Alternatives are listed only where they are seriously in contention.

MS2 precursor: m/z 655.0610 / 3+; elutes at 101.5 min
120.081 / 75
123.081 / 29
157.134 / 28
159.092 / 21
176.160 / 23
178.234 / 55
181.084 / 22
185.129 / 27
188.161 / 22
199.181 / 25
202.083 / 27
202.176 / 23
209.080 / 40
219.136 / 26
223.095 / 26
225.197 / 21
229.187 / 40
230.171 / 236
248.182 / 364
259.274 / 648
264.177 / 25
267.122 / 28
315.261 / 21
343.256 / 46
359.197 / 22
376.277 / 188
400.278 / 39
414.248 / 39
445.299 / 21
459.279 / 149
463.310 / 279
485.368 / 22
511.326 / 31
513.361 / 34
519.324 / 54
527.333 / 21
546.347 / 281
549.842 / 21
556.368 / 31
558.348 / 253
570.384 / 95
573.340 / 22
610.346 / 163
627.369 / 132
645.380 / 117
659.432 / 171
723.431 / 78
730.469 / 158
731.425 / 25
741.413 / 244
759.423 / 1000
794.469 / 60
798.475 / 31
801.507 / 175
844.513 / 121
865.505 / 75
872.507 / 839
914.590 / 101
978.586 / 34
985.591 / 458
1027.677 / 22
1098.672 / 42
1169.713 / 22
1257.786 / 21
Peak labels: {"y1": 376.277, "y2": 463.310, "y3": 610.346, "y4": 723.431, "y5": 794.469, "y6": 865.505, "y7": 978.586, "b3": 459.279, "b4": 558.348, "b5": 645.380, "b6": 759.423, "b7": 872.507, "b8": 985.591, "b9": 1098.672, "b10": 1169.713, "y2-H2O": 445.299, "y3-CH4SO": 546.347, "y4-CH4SO": 659.432, "y5-CH4SO": 730.469, "y6-CH4SO": 801.507, "y7-CH4SO": 914.590, "y8-CH4SO": 1027.677, "b5-H2O": 627.369, "b6-H2O": 741.413, "a6": 731.425, "a7": 844.513, "internal IA-CO": 157.134, "internal IA": 185.129, "internal SN": 202.083, "tag ion": 230.171}
Peptide: (+229.16)-ASAVSNILIAAIM(+15.99)SK(+229.16) (confidence 0.99)
Calculated mass: 1962.1589 Da
Precursor mass error: +1.1 ppm
Matched intensity: 73%
Backbone bonds with an ion: 12 of 14
Neutral mass: 1962.161 Da
Residues whose order the peaks leave open: A1-A3

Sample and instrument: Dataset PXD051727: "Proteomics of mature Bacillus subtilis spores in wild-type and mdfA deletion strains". Biological source: Bacillus subtilis PY79. The sample: strain: PY79; material: mature spores; extract: high pH reversed-phase peptide fraction; fraction: 8. The protein sample was treated with trypsin for digestion. MS used: Orbitrap Fusion.